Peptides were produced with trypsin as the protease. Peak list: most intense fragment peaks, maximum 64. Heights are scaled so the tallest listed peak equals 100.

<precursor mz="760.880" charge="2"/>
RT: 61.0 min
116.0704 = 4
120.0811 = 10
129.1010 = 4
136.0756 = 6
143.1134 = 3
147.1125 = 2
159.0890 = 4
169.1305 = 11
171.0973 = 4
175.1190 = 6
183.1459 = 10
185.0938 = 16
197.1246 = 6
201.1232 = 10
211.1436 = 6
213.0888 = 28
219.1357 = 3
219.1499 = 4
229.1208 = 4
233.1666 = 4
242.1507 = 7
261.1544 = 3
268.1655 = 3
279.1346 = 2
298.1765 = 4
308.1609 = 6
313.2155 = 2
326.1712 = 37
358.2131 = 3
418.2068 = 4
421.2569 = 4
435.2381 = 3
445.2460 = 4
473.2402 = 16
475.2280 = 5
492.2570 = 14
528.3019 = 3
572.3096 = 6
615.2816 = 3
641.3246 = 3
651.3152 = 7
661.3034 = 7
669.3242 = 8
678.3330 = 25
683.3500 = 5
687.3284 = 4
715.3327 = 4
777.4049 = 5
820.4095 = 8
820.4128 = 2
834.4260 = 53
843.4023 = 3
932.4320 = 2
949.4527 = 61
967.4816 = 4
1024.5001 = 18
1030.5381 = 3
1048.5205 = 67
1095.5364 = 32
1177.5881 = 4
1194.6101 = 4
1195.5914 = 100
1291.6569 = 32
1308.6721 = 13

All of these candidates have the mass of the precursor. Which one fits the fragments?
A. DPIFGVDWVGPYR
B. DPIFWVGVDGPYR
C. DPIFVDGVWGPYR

C - DPIFVDGVWGPYR. Matching b and y ions: 10 for A, 9 for B and 16 for C.

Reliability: 99%
Identified fragments:
175.1190 y1
435.2381 y3
492.2570 y4
678.3330 y5
777.4049 y6
834.4260 y7
949.4527 y8
475.2280 y8(2+)
1048.5205 y9
1195.5914 y10
1308.6721 y11
213.0888 b2
326.1712 b3
473.2402 b4
572.3096 b5
687.3284 b6
418.2068 y3-NH3
661.3034 y5-NH3
932.4320 y8-NH3
1177.5881 y10-H2O
1291.6569 y11-NH3
308.1609 b3-H2O
669.3242 b6-H2O
185.0938 a2
298.1765 a3
445.2460 a4
211.1436 internal PI
358.2131 internal PIF
120.0811 imm. F
136.0756 imm. Y